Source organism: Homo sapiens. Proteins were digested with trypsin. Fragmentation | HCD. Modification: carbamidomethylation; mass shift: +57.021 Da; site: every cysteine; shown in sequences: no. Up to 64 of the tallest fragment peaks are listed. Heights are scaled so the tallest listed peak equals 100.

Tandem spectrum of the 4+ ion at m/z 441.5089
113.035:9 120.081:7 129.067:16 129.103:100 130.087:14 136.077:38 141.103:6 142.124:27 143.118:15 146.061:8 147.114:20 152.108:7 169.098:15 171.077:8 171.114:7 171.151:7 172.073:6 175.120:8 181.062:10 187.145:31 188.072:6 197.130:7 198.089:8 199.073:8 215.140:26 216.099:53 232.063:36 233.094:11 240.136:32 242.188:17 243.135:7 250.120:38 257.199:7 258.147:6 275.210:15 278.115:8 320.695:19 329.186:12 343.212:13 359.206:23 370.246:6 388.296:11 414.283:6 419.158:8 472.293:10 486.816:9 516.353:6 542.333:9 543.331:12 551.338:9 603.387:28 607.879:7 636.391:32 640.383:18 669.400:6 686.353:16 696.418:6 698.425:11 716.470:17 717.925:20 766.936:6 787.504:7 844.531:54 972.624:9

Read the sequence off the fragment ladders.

The precursor at m/z 441.5089 with charge 4+ has a neutral mass of 1762.006 Da.

y ladder (C-terminus first), start = water + proton (19.018):
y1 147.114: +128.096 = K
y2 275.210: +128.096 = K
y3 388.296: +113.086 = L/I
y4 516.353: +128.057 = Q
y5 603.387: +87.034 = S
y6 716.470: +113.083 = L/I
y7 787.504: +71.034 = A
y8 844.531: +57.027 = G
y9 972.624: +128.093 = K
Gap from the last y ion to MH+: 790.39 = residues not identified by this step

In the b series, reading runs from the N-terminus and begins at a proton (1.007):
b2 215.140: +214.133 = perhaps L/I + T (order unknown)
b3 329.186: +114.046 = N

Between the cleavages of b 329.186 and y 972.624, by the precursor mass: 462.21 = residues not identified by this step

From these steps alone: <gap 214.133>N<gap 462.21>KGALSQLKK. L = Leu or Ile.

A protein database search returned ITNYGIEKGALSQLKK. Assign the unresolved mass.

IT weighs 214.132, for the gap of 214.133.
YGIE weighs 462.211, for the gap of 462.21.
The whole peptide comes to 1761.999 Da, against 1762.006 measured.

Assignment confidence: 0.99
Interpreted peaks:
m/z 147.114: y1
m/z 275.210: y2
m/z 388.296: y3
m/z 516.353: y4
m/z 603.387: y5
m/z 716.470: y6
m/z 787.504: y7
m/z 844.531: y8
m/z 972.624: y9
m/z 486.816: y9²⁺
m/z 551.338: y10²⁺
m/z 607.879: y11²⁺
m/z 636.391: y12²⁺
m/z 717.925: y13²⁺
m/z 215.140: b2
m/z 329.186: b3
m/z 129.103: y1-H2O
m/z 130.087: y1-NH3
m/z 257.199: y2-H2O
m/z 542.333: y10-H2O²⁺
m/z 197.130: b2-H2O
m/z 187.145: a2
m/z 370.246: int. QLK
m/z 136.077: imm(Y)